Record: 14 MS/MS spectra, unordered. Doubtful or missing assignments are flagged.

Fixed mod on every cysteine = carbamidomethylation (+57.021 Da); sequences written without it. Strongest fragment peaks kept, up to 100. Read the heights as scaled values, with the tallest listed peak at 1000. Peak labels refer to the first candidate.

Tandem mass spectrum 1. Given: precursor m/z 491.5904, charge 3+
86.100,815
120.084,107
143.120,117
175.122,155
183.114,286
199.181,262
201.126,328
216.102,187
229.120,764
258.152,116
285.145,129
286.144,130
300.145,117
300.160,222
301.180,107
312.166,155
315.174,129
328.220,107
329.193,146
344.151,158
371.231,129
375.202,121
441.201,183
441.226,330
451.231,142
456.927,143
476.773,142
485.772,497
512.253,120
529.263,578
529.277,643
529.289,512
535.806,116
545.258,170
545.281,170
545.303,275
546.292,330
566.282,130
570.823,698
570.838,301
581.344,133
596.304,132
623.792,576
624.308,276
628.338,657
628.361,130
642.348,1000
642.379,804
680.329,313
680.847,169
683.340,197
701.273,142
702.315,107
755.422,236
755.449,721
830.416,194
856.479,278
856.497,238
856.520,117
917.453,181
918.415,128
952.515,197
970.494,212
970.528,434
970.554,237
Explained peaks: none made
Peptide matches: none found

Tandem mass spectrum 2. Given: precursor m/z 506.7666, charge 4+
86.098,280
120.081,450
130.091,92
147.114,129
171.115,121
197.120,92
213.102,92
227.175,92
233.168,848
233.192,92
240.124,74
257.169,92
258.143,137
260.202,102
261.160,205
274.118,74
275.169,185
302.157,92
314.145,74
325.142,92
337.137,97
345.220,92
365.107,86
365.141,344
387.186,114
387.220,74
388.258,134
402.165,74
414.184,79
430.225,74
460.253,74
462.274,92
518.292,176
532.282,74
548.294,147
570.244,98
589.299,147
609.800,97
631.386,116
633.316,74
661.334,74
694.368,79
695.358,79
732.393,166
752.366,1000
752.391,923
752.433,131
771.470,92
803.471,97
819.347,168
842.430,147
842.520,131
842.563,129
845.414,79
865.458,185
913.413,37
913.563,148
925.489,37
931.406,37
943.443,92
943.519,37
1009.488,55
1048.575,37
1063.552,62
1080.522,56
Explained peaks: none made
Peptide matches: unassigned

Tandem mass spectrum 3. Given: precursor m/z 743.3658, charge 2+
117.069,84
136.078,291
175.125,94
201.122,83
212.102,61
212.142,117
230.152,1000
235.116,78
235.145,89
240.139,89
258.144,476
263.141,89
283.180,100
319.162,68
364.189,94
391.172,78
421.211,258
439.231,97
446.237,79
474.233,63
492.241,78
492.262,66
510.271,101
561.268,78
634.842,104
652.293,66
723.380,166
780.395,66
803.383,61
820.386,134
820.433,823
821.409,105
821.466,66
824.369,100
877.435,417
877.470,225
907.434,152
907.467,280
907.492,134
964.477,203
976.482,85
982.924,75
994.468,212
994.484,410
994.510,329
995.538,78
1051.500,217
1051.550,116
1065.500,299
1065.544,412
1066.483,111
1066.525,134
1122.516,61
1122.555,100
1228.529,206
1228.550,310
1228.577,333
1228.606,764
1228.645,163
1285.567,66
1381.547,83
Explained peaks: none made
Peptide matches: no reliable match

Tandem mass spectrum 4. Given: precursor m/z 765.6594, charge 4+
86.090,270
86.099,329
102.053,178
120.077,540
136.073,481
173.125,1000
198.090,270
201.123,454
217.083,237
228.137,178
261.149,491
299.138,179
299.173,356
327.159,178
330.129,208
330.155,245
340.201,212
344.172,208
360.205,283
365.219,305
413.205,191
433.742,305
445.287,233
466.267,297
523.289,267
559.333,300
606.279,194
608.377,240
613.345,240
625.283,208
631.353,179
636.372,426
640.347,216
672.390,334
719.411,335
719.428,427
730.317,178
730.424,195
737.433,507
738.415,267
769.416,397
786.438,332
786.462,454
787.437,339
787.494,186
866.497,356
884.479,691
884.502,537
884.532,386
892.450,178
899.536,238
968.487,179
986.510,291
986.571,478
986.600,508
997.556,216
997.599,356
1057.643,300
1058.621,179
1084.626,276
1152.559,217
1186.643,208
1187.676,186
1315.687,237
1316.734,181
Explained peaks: none made
Peptide matches: unidentified

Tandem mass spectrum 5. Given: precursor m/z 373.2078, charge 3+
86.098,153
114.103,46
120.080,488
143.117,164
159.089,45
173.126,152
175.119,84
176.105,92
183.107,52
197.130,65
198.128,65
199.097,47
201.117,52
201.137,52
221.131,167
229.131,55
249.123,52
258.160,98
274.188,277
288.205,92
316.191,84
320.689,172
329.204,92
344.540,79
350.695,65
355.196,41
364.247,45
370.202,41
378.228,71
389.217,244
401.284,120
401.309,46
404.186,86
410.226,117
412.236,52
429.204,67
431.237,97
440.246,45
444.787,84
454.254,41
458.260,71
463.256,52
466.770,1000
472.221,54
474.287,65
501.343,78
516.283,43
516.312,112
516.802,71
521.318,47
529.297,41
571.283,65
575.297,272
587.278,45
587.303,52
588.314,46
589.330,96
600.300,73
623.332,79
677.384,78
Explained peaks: none made
Peptide matches: no peptide assigned

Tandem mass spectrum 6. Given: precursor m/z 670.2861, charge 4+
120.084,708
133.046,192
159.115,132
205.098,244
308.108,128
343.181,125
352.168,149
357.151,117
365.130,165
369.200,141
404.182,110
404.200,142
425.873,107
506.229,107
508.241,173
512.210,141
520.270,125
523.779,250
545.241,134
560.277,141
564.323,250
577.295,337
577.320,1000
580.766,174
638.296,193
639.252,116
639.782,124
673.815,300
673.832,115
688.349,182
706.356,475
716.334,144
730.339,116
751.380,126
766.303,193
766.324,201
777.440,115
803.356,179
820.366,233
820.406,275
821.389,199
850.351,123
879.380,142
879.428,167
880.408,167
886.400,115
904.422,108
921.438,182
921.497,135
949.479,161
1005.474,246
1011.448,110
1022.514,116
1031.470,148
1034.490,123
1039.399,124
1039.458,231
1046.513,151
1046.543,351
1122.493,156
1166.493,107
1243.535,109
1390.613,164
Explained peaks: none made
Peptide matches: none found

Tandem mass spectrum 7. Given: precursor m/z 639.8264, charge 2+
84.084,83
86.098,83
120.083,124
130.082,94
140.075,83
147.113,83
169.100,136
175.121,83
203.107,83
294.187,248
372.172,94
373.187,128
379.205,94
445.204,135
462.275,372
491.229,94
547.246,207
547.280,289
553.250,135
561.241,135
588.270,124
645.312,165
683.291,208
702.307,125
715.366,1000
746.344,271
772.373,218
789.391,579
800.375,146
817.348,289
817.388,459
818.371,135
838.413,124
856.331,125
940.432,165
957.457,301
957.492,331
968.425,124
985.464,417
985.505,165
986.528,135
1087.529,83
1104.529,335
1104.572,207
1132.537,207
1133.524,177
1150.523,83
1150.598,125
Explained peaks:
120.08	F immonium
147.11	y1+
373.19	b3+
462.28	y4+
588.27	b5+
746.34	b7+
789.39	a8+
817.39	b8+
968.43	b10-NH3+
985.46	b10+
1104.53	y11-H2O+
1132.54	b11+
Peptide matches: {"RSESQGTAPAFK": "85%", "other": "15%"}
Bonds covered: 6 of 11

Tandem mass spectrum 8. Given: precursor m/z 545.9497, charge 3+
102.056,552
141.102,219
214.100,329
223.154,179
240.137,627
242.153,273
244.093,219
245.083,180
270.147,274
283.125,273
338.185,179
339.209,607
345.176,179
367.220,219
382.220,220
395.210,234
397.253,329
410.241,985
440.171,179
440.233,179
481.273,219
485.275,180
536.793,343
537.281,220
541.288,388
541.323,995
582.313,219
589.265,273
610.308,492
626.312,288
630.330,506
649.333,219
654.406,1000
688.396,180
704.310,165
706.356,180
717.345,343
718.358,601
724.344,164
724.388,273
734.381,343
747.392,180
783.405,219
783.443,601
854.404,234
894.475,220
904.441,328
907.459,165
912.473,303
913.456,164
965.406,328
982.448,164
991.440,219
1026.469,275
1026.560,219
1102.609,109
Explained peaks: none made
Peptide matches: no reliable match

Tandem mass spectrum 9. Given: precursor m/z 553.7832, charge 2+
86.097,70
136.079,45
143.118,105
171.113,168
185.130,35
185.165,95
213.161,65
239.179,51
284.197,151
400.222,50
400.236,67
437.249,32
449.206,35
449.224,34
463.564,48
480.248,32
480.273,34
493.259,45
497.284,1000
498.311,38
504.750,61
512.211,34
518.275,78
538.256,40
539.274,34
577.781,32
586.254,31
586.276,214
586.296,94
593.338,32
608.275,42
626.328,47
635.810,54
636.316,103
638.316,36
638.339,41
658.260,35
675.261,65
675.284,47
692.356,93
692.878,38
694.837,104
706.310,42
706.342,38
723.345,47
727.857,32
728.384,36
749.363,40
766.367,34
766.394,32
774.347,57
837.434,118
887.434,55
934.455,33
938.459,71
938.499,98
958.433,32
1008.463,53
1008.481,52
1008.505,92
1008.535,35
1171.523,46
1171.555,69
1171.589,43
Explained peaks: none made
Peptide matches: no reliable match

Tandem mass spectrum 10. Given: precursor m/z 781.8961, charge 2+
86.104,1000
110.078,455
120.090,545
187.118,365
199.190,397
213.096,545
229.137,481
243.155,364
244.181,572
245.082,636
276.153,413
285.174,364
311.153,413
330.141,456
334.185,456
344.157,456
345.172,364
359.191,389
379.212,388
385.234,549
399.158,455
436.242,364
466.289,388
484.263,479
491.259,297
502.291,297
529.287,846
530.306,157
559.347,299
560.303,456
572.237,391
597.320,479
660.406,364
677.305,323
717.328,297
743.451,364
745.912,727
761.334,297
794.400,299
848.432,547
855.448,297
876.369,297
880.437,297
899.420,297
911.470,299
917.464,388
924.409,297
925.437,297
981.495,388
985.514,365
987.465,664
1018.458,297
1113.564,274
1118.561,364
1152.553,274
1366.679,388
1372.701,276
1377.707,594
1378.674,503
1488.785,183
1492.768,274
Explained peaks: none made
Peptide matches: unassigned

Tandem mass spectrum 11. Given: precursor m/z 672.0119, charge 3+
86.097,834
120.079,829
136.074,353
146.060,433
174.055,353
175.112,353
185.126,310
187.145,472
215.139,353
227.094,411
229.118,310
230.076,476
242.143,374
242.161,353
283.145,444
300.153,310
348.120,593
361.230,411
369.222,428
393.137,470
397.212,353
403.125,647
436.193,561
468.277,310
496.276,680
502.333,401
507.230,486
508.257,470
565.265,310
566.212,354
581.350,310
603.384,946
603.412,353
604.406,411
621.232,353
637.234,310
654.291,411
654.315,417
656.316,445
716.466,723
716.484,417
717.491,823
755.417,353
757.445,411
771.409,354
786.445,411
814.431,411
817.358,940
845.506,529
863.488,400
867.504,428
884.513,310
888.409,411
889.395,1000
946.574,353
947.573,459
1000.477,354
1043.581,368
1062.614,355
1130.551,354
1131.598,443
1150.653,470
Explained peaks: none made
Peptide matches: no reliable match

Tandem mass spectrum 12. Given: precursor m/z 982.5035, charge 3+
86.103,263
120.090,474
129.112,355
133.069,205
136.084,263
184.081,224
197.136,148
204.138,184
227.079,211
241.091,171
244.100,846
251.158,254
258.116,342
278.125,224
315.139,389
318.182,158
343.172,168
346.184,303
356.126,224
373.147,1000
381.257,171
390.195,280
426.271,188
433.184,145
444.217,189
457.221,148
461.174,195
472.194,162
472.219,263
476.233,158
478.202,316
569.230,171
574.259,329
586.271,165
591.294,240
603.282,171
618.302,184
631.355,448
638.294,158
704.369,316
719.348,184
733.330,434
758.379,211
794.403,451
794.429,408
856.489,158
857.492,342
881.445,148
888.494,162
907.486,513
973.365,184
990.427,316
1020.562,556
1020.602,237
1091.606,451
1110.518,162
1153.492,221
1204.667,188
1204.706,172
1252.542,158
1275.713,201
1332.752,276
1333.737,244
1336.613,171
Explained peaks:
318.18	int(FLG)
569.23	b5-NH3+
794.40	y7+
888.49	y17-NH3++
907.49	y8+
990.43	b8+
1020.56	y9+
1091.61	y10+
1153.49	b9+
1204.71	y11+
1252.54	b10+
1275.71	y12+
1332.75	y13+
Peptide matches: {"DQEVNFQEYVTFLGALALIYNEALKG": "90%"}
Bonds covered: 10 of 25

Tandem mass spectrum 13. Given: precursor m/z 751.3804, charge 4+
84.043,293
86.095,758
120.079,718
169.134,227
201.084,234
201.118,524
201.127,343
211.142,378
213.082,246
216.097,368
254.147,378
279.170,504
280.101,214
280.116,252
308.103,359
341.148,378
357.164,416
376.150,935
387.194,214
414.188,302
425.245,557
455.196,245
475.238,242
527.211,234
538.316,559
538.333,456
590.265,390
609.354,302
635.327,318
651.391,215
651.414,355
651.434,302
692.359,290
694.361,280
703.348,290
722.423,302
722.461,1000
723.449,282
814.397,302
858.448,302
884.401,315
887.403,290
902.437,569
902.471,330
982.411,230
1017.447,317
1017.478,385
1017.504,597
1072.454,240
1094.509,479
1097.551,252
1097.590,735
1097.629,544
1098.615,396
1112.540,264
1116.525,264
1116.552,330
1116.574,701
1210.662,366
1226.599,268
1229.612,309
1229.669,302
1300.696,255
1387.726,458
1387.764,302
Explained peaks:
84.04	E-H2O immonium
86.10	L/I immonium
120.08	F immonium
211.14	b2+
279.17	y2+
538.32	b5+
635.33	y5+
651.41	b6+
1097.59	b10+
1210.66	b11+
Peptide matches: {"LPIVDIAPYDIGGPDQEFGVDVGPVCFL": "90%"}
Bonds covered: 7 of 27

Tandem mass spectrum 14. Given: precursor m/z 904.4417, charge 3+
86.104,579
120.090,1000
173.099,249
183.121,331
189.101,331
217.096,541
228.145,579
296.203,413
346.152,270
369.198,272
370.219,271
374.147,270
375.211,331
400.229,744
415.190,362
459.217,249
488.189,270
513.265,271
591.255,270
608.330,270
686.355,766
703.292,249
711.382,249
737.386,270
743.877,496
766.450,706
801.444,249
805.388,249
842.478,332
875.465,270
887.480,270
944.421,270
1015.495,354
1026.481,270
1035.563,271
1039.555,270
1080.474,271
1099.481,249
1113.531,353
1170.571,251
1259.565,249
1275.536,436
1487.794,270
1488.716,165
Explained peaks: none made
Peptide matches: unknown

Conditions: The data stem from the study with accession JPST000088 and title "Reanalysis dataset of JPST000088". Sampled organism(s): Homo sapiens. Raw data were re-searched with three search engines and a combined score under target-decoy FDR control. Runs are repeated analyses of the same fibroblast line, with no experimental groups. The protease used was trypsin. Acquired on TripleTOF 5600.